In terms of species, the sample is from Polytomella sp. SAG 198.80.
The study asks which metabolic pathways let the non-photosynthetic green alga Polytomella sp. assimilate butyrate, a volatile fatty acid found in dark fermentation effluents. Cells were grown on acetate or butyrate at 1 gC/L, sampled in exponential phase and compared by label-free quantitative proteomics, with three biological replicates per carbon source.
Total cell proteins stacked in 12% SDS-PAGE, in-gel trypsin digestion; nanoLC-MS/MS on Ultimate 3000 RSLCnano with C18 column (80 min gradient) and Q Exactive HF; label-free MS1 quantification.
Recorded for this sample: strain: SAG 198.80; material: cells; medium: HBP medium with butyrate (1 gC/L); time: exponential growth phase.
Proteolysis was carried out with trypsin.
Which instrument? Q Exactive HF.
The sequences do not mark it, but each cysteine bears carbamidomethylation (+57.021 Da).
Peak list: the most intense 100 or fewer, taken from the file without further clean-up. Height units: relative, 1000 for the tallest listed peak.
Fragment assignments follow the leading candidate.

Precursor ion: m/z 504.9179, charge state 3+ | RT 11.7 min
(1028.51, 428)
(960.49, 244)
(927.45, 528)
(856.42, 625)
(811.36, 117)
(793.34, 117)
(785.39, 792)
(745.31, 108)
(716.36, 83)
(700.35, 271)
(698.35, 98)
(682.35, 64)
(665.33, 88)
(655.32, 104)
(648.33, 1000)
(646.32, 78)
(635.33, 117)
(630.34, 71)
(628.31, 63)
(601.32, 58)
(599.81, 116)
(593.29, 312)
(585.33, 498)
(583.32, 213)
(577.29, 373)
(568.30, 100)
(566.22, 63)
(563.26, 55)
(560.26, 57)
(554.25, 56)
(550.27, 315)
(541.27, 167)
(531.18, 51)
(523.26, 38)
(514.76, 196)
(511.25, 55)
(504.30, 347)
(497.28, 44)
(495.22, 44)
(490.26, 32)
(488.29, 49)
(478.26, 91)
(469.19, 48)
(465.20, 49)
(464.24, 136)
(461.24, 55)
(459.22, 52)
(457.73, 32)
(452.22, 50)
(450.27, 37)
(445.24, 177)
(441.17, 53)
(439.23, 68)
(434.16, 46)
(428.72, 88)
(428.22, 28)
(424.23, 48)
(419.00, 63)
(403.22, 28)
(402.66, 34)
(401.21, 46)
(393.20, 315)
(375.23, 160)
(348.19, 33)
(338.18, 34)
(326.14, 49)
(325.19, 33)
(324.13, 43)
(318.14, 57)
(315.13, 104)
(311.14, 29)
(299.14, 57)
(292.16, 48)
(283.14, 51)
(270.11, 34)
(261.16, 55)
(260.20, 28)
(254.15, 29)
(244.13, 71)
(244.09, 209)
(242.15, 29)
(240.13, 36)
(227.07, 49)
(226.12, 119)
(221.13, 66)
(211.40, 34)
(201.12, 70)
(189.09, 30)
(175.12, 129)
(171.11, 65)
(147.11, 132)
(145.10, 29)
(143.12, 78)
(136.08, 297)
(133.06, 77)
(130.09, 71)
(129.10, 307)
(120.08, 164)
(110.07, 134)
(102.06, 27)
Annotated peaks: 110.07 imm(H); 143.12 internal-AV-CO; 171.11 internal-AV; 175.12 y1; 201.12 internal-LS; 226.12 internal-ATA-H2O; 227.07 b2-NH3; 242.15 internal-AVA; 244.09 b2; 244.13 internal-ATA; 315.13 b3; 375.23 y3; 393.20 y7^2+; 428.72 y8^2+; 464.24 y9^2+; 490.26 y4; 514.76 y10^2+; 541.27 y11-H2O^2+; 550.27 y11^2+; 560.26 y5-NH3; 577.29 y5; 599.81 y12^2+; 635.33 y13^2+; 648.33 y6; 785.39 y7; 856.42 y8; 927.45 y9; 1028.51 y10
Ranked matches: {"DQAVATAAHASDLSR": "almost certain"}
PTMs: none
Monoisotopic mass: 1511.7328 Da
Precursor mass error: -0.6 ppm
Matched intensity: 51%
Backbone bonds with an ion: 12 of 14
From protein: Uncharacterized protein (PPAR00522_LOCUS12428, A0A7S0V0N1)
Protein positions: 341-355
Neutral mass: 1511.732 Da
Stretches of unproven order: D1-Q2, L13-S14